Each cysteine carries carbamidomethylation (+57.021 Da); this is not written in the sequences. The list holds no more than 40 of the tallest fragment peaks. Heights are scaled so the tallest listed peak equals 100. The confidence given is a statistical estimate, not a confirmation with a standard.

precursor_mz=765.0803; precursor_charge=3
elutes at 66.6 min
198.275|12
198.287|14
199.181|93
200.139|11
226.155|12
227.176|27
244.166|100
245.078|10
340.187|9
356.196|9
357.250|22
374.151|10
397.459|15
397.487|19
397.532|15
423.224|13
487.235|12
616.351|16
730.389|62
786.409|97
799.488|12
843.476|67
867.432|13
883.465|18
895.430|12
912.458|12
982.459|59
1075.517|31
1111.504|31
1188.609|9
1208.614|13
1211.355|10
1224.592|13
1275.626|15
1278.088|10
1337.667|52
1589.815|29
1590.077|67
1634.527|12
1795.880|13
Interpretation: LLSSDRNPPIDELINAGMLPK
Confidence: secure
Calculated monoisotopic mass: 2292.2148 Da | Share of listed intensity explained: 57% | Bonds covered: 10 of 20 | Measured neutral mass: 2292.219 Da
Ion assignments: [(199.181, "a2"), (226.155, "y2-H2O"), (227.176, "b2"), (244.166, "y2"), (245.078, "int(DE)"), (357.250, "y3"), (374.151, "int(NAGM)"), (423.224, "int(PPID)"), (616.351, "y6"), (730.389, "y7"), (786.409, "b7"), (843.476, "y8"), (883.465, "b8"), (1208.614, "b11"), (1337.667, "b12")]

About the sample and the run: Origin (species): Schistosoma mansoni. The sample: material: esophageal fragment; time: adult, 45 days after mouse infection. Protease for the digest: trypsin.